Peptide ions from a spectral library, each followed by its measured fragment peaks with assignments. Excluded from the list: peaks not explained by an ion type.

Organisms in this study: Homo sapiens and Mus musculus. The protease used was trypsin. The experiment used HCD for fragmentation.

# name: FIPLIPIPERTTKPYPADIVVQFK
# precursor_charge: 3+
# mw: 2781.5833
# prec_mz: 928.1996
No.;mass;height;assignment
1;120.081;1303;immonium F
2;129.102;789;y1-H2O
3;130.087;229;y1-NH3
4;136.076;340;immonium Y
5;147.113;428;y1
6;183.149;1930;int. IP-CO
7;211.144;5564;int. IP
8;233.165;1858;a2
9;261.159;805;b2
10;294.180;342;y2
11;324.228;1944;int. IPL
12;358.215;451;b3
13;422.238;257;y3
14;443.302;251;a4
15;471.296;857;b4
16;508.793;202;y9++
17;521.310;387;y4
18;556.384;161;a5
19;584.382;308;b5
20;733.465;425;y6
21;841.489;1769;y22+++
22;848.471;189;y7
23;923.525;655;b16-H2O++
24;995.044;1001;y17++
25;1016.579;961;y9
26;1051.600;310;y18++
27;1091.106;326;y19-H2O++
28;1100.117;10000;y19++
29;1156.660;1073;y20++
30;1213.181;356;y21++
31;1261.720;2147;y22++
32;1276.687;692;y11
P(correct): 99%

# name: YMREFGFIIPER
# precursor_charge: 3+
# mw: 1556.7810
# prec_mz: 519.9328
No.;mass;height;assignment
1;112.087;210;immonium R-NH3
2;120.081;5641;immonium F
3;136.076;10000;immonium Y
4;175.119;2153;y1
5;304.162;330;y2
6;384.186;436;y3-NH3
7;401.214;3465;y3
8;431.266;449;int. GFII
9;514.298;1628;y4
10;627.382;749;y5
11;632.346;225;y10++
12;697.867;242;y11++
13;774.446;246;y6
14;784.343;878;b6
15;903.412;945;a7
16;931.413;2002;b7
17;1016.502;837;a8
18;1044.500;1147;b8
P(correct): 99%

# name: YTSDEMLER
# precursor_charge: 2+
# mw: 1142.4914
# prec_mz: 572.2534
No.;mass;height;assignment
1;136.075;10000;immonium Y
2;175.119;3733;y1
3;237.123;3612;a2
4;265.118;1189;b2
5;548.286;1981;y4
6;677.330;1686;y5
7;792.350;1686;y6
8;879.386;9895;y7
9;980.433;3572;y8
P(correct): 99%

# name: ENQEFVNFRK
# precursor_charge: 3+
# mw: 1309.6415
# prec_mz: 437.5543
No.;mass;height;assignment
1;120.081;7944;immonium F
2;129.102;988;y1-H2O
3;130.086;825;y1-NH3
4;147.113;867;y1
5;226.082;3767;b2-H2O
6;230.113;526;int. QE-CO
7;243.109;1096;int. NQ
8;249.124;964;int. EF-CO
9;258.109;614;int. QE
10;274.154;1133;y4-NH3++
11;277.119;638;int. EF
12;282.667;2329;y4++
13;303.214;817;y2
14;332.200;4558;y5++
15;354.139;1448;b3-H2O
16;372.151;655;b3
17;405.736;4163;y6++
18;450.284;2333;y3
19;461.249;3848;y7-H2O++
20;470.253;826;y7++
21;525.279;2018;y8-H2O++
22;525.772;5024;y8-NH3++
23;547.298;2781;y4-NH3
24;564.325;10000;y4
25;646.369;870;y5-NH3
26;663.395;3965;y5
27;810.460;2311;y6
28;939.505;901;y7
P(correct): 99%

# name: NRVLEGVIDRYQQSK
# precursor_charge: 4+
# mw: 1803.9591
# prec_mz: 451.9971
No.;mass;height;assignment
1;129.102;10000;y1-H2O
2;130.086;6276;y1-NH3
3;136.076;5782;immonium Y
4;147.113;7259;y1
5;242.160;2371;b4++
6;271.151;761;b2
7;370.220;940;b3
8;462.732;796;y7++
9;483.307;1096;b4
10;519.270;2068;y8++
11;597.310;1500;y10++
12;653.315;1152;y5
13;669.370;1307;b6
P(correct): 99%